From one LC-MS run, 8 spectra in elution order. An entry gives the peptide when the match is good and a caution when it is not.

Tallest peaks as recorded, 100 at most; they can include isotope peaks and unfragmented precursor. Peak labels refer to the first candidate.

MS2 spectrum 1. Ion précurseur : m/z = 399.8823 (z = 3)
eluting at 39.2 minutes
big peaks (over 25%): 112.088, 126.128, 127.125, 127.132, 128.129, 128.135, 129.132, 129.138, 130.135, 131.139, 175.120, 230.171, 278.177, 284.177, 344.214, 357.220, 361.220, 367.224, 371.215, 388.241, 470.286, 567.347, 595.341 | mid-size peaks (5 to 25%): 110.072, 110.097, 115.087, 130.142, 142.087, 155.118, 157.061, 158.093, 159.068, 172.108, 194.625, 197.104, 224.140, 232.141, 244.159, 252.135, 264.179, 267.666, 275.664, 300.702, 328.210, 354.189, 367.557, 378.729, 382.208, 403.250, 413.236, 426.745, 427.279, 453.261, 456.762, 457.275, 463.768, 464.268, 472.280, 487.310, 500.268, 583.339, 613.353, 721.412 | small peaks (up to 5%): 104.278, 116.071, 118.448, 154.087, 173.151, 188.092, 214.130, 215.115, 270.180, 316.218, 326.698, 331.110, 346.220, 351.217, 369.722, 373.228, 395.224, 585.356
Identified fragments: y1 (175.12) | y3 (388.24) | y3(2+) (194.63) | y4 (487.31) | y4(2+) (244.16) | y5(2+) (300.70) | b1 (344.21) | y1-NH3 (158.09) | y3-NH3 (371.22) | y4-NH3 (470.29) | y7-H3PO4(2+) (378.73) | b2-H3PO4 (413.24) | b3-H3PO4 (500.27) | b4-H3PO4 (613.35) | a1 (316.22) | precursor-H3PO4(3+) (367.22) | int. GR (214.13) | int. LVG (270.18) | imm R-NH3 (112.09) | intact tag (230.17) | reporter (126.13) | reporter (127.13) | reporter (127.13) | reporter (128.13) | reporter (128.14) | reporter (129.13) | reporter (129.14) | reporter (130.14) | reporter (130.14) | reporter (131.14) | precursor-H3PO4(3+) iso1 (367.56)
Candidates, best first:
1) [TMT6plex]-NS[Phospho]SLVGRR (70%)
2) [TMT6plex]-NSS[Phospho]LVGRR (25%)
Localization is not certain.
Organism: Mus musculus

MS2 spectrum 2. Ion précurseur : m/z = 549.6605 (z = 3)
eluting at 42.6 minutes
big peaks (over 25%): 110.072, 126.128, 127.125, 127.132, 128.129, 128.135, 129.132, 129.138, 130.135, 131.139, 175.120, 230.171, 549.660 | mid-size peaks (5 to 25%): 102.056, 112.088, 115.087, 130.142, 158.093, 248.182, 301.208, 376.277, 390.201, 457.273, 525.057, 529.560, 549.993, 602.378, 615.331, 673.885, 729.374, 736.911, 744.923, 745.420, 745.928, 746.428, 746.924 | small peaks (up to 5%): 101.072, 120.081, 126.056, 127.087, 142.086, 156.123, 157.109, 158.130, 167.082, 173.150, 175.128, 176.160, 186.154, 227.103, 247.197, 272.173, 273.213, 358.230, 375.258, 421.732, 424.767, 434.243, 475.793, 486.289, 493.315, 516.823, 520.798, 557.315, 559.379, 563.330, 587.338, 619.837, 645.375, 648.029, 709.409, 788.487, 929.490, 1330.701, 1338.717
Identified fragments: y1 (175.12) | y7(2+) (516.82) | y9(2+) (645.38) | y10(2+) (673.89) | b1 (301.21) | b2 (358.23) | b3 (486.29) | b4 (615.33) | b5 (729.37) | b7 (929.49) | y1-H2O (157.11) | y1-NH3 (158.09) | y3-NH3 (602.38) | y5-NH3 (788.49) | a1 (273.21) | a4 (587.34) | precursor(3+) (549.66) | imm Q (101.07) | imm E (102.06) | imm R-NH3 (112.09) | intact tag (230.17) | reporter (126.13) | reporter (127.13) | reporter (127.13) | reporter (128.13) | reporter (128.14) | reporter (129.13) | reporter (129.14) | reporter (130.14) | reporter (130.14) | reporter (131.14) | precursor(3+) iso1 (549.99)
Candidates, best first:
1) [TMT6plex]-AGQENISVSK[TMT6plex]R (99%)
Mass error: +4.8 ppm | Matched intensity: 78% | Bonds covered: 7 of 10 | Organism: Mus musculus | Residues the ladder does not order: I6-S7, V8-K10

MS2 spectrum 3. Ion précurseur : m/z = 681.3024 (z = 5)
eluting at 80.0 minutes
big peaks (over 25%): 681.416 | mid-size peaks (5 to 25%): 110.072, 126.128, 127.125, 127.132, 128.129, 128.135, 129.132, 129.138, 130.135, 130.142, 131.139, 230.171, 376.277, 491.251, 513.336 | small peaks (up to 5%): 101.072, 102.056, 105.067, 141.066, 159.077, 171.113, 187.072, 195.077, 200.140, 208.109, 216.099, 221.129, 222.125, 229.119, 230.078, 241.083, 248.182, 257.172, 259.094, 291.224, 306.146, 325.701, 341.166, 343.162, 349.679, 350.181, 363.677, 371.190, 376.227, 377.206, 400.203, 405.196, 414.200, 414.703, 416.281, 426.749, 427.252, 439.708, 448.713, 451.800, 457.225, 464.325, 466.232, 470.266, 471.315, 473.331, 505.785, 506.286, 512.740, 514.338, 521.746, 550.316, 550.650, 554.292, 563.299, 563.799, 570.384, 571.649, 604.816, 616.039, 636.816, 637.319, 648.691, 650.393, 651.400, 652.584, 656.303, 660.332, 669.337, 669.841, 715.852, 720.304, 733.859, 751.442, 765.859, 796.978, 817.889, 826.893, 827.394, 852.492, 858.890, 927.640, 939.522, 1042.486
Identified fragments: y1 (376.28) | y2 (513.34) | y2(2+) (257.17) | y3 (650.39) | y3(2+) (325.70) | y4 (751.44) | y4(2+) (376.23) | y5 (852.49) | y5(2+) (426.75) | y6 (939.52) | y6(2+) (470.27) | y7(2+) (505.79) | y8(2+) (563.30) | y9(2+) (636.82) | y11(2+) (765.86) | y13(2+) (858.89) | b1 (377.21) | b2 (491.25) | y8-H2O(2+) (554.29) | y9-CH4SO(2+) (604.82) | y11-CH4SO(2+) (733.86) | y13-CH4SO(2+) (826.89) | b2-CH4SO (427.25) | b4-H3PO4 (720.30) | int. IDN (343.16) | int. PTSQ (414.20) | imm Q (101.07) | imm E (102.06) | imm H (110.07) | intact tag (230.17) | reporter (126.13) | reporter (127.13) | reporter (127.13) | reporter (128.13) | reporter (128.14) | reporter (129.13) | reporter (129.14) | reporter (130.14) | reporter (130.14) | reporter (131.14) | y7(2+) iso1 (506.29) | y2 iso1 (514.34) | y8(2+) iso1 (563.80) | y9(2+) iso1 (637.32) | y3 iso1 (651.40) | y13-CH4SO(2+) iso1 (827.39)
Candidates, best first:
1) [TMT6plex]-M[Oxidation]NC[Carbamidomethyl]S[Phospho]PTSQIDNIGEEEM[Oxidation]DASTTHHK[TMT6plex] (95%)
Mass error: +4.1 ppm | Matched intensity: 49% | Bonds covered: 13 of 24 | Organism: Mus musculus | Residues the ladder does not order: C3-I12, G13-E14

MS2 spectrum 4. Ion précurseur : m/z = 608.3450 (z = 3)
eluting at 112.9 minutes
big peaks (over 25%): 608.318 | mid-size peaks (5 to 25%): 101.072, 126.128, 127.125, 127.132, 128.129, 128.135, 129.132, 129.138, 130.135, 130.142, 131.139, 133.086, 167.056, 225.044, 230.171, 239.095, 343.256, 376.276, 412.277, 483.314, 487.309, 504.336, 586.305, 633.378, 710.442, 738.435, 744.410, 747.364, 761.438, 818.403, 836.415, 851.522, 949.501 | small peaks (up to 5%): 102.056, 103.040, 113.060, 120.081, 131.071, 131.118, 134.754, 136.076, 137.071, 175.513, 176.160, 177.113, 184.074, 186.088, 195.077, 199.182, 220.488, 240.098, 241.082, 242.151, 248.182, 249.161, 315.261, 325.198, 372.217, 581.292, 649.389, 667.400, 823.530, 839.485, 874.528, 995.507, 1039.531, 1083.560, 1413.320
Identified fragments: y1 (376.28) | y2 (504.34) | y3 (633.38) | y4 (761.44) | y5 (874.53) | b1 (343.26) | b3 (581.29) | b6 (836.42) | b7 (949.50) | y2-NH3 (487.31) | y4-NH3 (744.41) | y4-H2O(2+) (372.22) | b2-H3PO4 (412.28) | b3-H3PO4 (483.31) | b5-H3PO4 (667.40) | b5-H2O (747.36) | b6-H3PO4 (738.44) | b6-H2O (818.40) | b7-H3PO4 (851.52) | a1 (315.26) | int. LQ (242.15) | imm Q (101.07) | imm E (102.06) | intact tag (230.17) | reporter (126.13) | reporter (127.13) | reporter (127.13) | reporter (128.13) | reporter (128.14) | reporter (129.13) | reporter (129.14) | reporter (130.14) | reporter (130.14) | reporter (131.14)
Candidates, best first:
1) [TMT6plex]-LS[Phospho]APSALLQEQK[TMT6plex] (99%)
Mass error: +6.8 ppm | Matched intensity: 60% | Bonds covered: 8 of 11 | Organism: Mus musculus | Residues the ladder does not order: S2-A3, P4-A6

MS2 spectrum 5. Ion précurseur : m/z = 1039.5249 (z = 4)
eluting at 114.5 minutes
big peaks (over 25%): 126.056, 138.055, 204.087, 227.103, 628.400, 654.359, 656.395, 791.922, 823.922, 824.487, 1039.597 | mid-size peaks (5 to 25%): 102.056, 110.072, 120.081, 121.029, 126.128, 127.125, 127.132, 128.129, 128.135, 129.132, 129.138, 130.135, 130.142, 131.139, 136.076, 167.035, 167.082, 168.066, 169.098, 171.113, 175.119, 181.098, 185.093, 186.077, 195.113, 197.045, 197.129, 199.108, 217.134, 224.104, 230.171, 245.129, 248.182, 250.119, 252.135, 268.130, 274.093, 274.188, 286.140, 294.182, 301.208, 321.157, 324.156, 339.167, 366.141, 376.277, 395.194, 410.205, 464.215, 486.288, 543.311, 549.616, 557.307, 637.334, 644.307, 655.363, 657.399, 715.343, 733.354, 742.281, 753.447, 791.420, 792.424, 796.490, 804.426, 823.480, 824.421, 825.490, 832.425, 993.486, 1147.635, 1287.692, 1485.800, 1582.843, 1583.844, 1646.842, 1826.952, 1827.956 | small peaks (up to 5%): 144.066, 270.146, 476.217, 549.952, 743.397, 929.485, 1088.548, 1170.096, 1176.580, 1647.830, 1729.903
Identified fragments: y1 (175.12) | y5 (557.31) | y6 (654.36) | y7 (791.42) | y16 (1646.84) | y16(2+) (823.92) | y16(3+) (549.62) | y21(2+) (1088.55) | b1 (301.21) | b3 (486.29) | b4 (543.31) | b5 (656.40) | b6 (753.45) | b7 (824.49) | b10 (1147.64) | y6-NH3 (637.33) | y12-CH4SO (1176.58) | y16-CH4SO (1582.84) | y16-CH4SO(2+) (791.92) | y17-CH4SO (1729.90) | y18-CH4SO (1826.95) | b12-H3PO4 (1287.69) | b14-H3PO4 (1485.80) | a5 (628.40) | a7 (796.49) | int. PTA-H2O (252.14) | int. PST-H2O (268.13) | int. PTA (270.15) | int. PST (286.14) | int. PPV (294.18) | int. PPE (324.16) | int. APPE (395.19) | imm E (102.06) | imm H (110.07) | imm F (120.08) | intact tag (230.17) | reporter (126.13) | reporter (127.13) | reporter (127.13) | reporter (128.13) | reporter (128.14) | reporter (129.13) | reporter (129.14) | reporter (130.14) | reporter (130.14) | reporter (131.14) | y16(3+) iso1 (549.95) | y6 iso1 (655.36) | b5 iso1 (657.40) | y16-CH4SO(2+) iso1 (792.42) | y16(2+) iso1 (824.42) | b7 iso1 (825.49) | y16-CH4SO iso1 (1583.84) | y18-CH4SO iso1 (1827.96)
Candidates, best first:
1) [TMT6plex]-AGQGIPAPPEAS[Phospho]PTAVPEPSTPFPPVLASGM[Oxidation]SHPPPTSR (85%)
Mass error: +7.6 ppm | Matched intensity: 59% | Bonds covered: 13 of 38 | Organism: Mus musculus | Residues the ladder does not order: G2-Q3, P8-E10, A11-E18, P19-F23, P24-S32, P35-S38

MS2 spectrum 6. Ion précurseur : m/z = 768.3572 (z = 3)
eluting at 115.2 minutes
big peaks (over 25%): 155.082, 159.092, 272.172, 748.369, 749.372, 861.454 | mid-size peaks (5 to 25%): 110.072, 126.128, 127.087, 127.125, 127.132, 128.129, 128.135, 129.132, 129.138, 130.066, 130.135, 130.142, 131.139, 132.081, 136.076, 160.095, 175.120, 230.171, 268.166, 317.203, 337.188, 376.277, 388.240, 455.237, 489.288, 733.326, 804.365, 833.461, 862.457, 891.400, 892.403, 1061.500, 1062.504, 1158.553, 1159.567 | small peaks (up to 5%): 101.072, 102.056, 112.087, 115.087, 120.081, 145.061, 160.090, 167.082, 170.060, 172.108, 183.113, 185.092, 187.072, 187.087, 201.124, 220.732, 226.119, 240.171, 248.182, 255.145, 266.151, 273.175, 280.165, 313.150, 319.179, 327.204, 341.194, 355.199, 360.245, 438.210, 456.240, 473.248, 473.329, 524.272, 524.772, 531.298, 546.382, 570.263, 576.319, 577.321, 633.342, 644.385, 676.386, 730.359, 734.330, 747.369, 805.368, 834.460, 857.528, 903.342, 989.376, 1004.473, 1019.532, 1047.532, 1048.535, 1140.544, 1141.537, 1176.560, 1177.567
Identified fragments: y1 (175.12) | y2 (272.17) | y8 (989.38) | b1 (317.20) | b2 (388.24) | b3 (489.29) | b4 (576.32) | b5 (633.34) | b6 (748.37) | b7 (861.45) | b8 (1047.53) | y2-NH3 (255.15) | y3-H3PO4 (341.19) | y4-H3PO4 (455.24) | y5-H3PO4 (570.26) | y6-H3PO4 (733.33) | y7-H3PO4 (804.37) | y8-H3PO4 (891.40) | y9-H3PO4 (1004.47) | y10-H3PO4 (1061.50) | y11-H3PO4 (1158.55) | b6-H2O (730.36) | a2 (360.25) | a7 (833.46) | a8 (1019.53) | int. PG-CO (127.09) | int. SG (145.06) | int. PG (155.08) | int. LS-H2O (183.11) | int. LS (201.12) | int. PGL (268.17) | int. PGLS (355.20) | imm R-NH3 (112.09) | imm Y (136.08) | imm W (159.09) | intact tag (230.17) | reporter (126.13) | reporter (127.13) | reporter (127.13) | reporter (128.13) | reporter (128.14) | reporter (129.13) | reporter (129.14) | reporter (130.14) | reporter (130.14) | reporter (131.14) | imm W iso1 (160.10) | y2 iso1 (273.18) | y4-H3PO4 iso1 (456.24) | b4 iso1 (577.32) | y6-H3PO4 iso1 (734.33) | b6 iso1 (749.37) | y7-H3PO4 iso1 (805.37) | a7 iso1 (834.46) | b7 iso1 (862.46) | y8-H3PO4 iso1 (892.40) | b8 iso1 (1048.54) | y10-H3PO4 iso1 (1062.50)
Candidates, best first:
1) [TMT6plex]-SATSGDIWPGLSAYDNS[Phospho]PR (99%)
Mass error: +1.2 ppm | Matched intensity: 84% | Bonds covered: 11 of 18 | Organism: Mus musculus | Residues the ladder does not order: P9-L11, S12-S17

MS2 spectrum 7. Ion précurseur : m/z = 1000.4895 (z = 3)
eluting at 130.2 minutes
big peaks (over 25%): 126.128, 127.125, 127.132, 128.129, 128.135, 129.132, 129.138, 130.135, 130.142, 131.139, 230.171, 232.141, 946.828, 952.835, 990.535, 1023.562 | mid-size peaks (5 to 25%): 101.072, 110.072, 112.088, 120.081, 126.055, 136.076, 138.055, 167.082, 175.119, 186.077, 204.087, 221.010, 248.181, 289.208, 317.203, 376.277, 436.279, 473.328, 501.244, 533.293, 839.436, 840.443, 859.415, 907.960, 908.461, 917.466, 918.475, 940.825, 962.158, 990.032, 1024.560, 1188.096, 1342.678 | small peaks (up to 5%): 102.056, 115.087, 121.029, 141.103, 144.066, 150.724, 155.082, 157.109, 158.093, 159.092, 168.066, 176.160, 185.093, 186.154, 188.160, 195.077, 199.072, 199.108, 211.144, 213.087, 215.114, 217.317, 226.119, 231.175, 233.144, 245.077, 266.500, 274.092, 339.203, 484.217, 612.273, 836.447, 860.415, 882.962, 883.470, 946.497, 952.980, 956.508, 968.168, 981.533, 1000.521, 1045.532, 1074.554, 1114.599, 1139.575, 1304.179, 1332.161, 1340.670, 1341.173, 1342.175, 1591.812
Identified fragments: y1 (175.12) | y2 (232.14) | y5 (501.24) | y8 (839.44) | y10 (1023.56) | y16(2+) (882.96) | y18(2+) (990.03) | b1 (317.20) | y1-H2O (157.11) | y1-NH3 (158.09) | y2-NH3 (215.11) | y5-NH3 (484.22) | y6-NH3 (612.27) | b3-H3PO4 (533.29) | a1 (289.21) | a2 (436.28) | int. PLQ (339.20) | imm Q (101.07) | imm E (102.06) | imm R-NH3 (112.09) | imm F (120.08) | intact tag (230.17) | reporter (126.13) | reporter (127.13) | reporter (127.13) | reporter (128.13) | reporter (128.14) | reporter (129.13) | reporter (129.14) | reporter (130.14) | reporter (130.14) | reporter (131.14) | intact tag iso1 (231.18) | y2 iso1 (233.14) | y8 iso1 (840.44) | y16(2+) iso1 (883.47) | y18(2+) iso1 (990.54) | y10 iso1 (1024.56)
Candidates, best first:
1) [TMT6plex]-SFS[Phospho]M[Oxidation]QDLTLIRDEDALPLQGPDGR (85%)
Mass error: +5.2 ppm | Matched intensity: 62% | Bonds covered: 8 of 23 | Organism: Mus musculus | Residues the ladder does not order: F2-D6, L7-T8, L9-D14, A15-L16, P17-Q19, G20-D22

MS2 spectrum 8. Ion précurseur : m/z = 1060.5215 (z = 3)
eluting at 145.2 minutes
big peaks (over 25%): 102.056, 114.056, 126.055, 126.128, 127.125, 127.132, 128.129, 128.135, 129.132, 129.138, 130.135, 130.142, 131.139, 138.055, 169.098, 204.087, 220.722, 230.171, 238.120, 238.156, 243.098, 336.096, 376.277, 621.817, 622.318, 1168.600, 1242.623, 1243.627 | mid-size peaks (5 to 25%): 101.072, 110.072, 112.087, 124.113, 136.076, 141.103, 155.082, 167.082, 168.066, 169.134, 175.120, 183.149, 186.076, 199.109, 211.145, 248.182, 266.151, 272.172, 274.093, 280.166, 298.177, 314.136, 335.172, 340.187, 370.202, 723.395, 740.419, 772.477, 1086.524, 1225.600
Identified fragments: y1 (175.12) | y2 (272.17) | y6 (740.42) | y10 (1242.62) | y10(2+) (621.82) | b1 (114.06) | b2 (243.10) | b3 (314.14) | y6-NH3 (723.40) | y10-NH3 (1225.60) | int. PLE (340.19) | imm Q (101.07) | imm E (102.06) | imm R-NH3 (112.09) | reporter (126.13) | reporter (127.13) | reporter (127.13) | reporter (128.13) | reporter (128.14) | reporter (129.13) | reporter (129.14) | reporter (130.14) | reporter (130.14) | reporter (131.14) | y10(2+) iso1 (622.32) | y10 iso1 (1243.63)
Candidates, best first:
1) [Acetyl]-AEAPASPVPLS[Phospho]PLEVELDPEFEPQSRPR (60%)
2) [Acetyl]-AEAPAS[Phospho]PVPLSPLEVELDPEFEPQSRPR (30%)
Localization is not certain.
Organism: Mus musculus

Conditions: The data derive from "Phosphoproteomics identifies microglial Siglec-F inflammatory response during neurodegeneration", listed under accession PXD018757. Species: Mus musculus. Conditions of this sample: method: TMT labelled, phosphopeptide enrichment, LC-MS/MS. Digest: trypsin. Method used for fragmentation: HCD.